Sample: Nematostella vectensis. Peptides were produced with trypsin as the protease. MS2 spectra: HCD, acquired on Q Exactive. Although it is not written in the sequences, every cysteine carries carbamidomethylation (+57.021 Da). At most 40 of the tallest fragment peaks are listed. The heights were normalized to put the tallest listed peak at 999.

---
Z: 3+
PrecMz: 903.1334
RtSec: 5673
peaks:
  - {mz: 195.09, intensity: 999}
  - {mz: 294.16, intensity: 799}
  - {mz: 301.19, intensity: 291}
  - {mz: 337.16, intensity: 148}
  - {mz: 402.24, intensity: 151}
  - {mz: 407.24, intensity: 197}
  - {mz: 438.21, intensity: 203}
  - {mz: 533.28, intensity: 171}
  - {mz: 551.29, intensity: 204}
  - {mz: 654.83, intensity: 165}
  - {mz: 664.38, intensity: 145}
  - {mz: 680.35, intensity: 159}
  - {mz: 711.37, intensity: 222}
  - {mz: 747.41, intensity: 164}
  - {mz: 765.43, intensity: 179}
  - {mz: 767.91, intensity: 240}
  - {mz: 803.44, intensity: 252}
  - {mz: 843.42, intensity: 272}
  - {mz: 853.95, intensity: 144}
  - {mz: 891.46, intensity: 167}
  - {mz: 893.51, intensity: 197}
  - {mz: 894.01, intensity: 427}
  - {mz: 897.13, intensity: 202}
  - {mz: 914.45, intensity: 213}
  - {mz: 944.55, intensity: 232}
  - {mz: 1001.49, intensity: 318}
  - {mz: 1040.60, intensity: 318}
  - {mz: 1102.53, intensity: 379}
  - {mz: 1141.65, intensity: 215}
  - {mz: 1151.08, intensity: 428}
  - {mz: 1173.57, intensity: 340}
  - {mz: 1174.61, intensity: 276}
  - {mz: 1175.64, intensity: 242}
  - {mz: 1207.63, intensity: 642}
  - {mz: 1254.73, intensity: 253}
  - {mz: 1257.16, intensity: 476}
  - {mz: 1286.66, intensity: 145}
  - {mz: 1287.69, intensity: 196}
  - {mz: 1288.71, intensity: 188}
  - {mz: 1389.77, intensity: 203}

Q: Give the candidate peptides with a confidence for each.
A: GHVLTEKEREELLATSAYMFVQR
Estimated confidence: almost certain
Alternative assignments: none

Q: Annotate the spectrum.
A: {"195.09": "b2+", "294.16": "b3+", "1207.63": "y20++", "1257.16": "y21++", "1151.08": "y19++", "1102.53": "y9+", "1173.57": "y10+", "1001.49": "y8+", "843.42": "y6+", "803.44": "b14++", "767.91": "b13++", "711.37": "b12++", "914.45": "y7+", "897.13": "precursor-H2O+++", "407.24": "b4+", "765.43": "b7+", "654.83": "b11++", "747.41": "b7-H2O+", "680.35": "y5+", "1286.66": "y11+", "853.95": "b15++"}

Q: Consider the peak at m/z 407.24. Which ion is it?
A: m/z 407.24 is due to b4+, that is, the first 4 residues (GHVL), charge 1+.

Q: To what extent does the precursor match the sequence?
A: Compared with the calculated m/z (903.1339), the error amounts to -0.6 ppm.

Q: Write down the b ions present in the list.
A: b2, b3, b4, b7, b11, b12, b13, b14 and b15.